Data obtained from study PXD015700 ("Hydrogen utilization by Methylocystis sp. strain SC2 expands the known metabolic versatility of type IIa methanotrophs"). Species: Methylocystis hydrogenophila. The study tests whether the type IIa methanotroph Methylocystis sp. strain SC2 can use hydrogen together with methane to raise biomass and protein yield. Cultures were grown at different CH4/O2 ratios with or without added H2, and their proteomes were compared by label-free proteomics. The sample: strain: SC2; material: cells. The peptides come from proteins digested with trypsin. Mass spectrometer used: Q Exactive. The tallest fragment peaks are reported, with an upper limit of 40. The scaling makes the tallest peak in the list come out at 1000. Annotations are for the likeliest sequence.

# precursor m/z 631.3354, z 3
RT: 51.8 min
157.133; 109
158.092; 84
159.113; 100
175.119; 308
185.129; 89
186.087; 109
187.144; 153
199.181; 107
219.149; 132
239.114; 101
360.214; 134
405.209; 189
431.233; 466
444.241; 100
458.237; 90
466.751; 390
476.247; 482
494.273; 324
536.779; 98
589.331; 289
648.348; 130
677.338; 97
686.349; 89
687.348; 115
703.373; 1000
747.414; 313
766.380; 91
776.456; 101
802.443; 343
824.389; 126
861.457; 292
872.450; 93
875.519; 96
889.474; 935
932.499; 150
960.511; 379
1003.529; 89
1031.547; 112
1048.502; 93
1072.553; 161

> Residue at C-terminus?
R, that is, arginine.

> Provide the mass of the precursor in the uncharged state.
1890.984 Da, obtained as 3 × (m/z − 1.00728).

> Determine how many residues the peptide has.
Its length is 19 residues.

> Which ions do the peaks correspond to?
157.133: a2
158.092: y1-17
175.119: y1
185.129: b2
186.087: int. NA
239.114: int. HT
405.209: y3
431.233: b9^2+
458.237: y4-18
466.751: b10^2+
476.247: y4
494.273: b5
536.779: b12-18^2+
589.331: y5
648.348: b7
686.349: y6-17
703.373: y6
747.414: b8
802.443: y7
861.457: b9
872.450: y8-17
889.474: y8
932.499: b10
960.511: y9
1003.529: b11
1031.547: y10
1072.553: b12-18

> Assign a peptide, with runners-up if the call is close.
1. ALAHTPGVNAASVNLATER, probability 99%

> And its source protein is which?
Heavy metal translocating P-type ATPase (F7D13_05000, A0ABX6EG93, Methylocystis rosea), residues 32 to 50.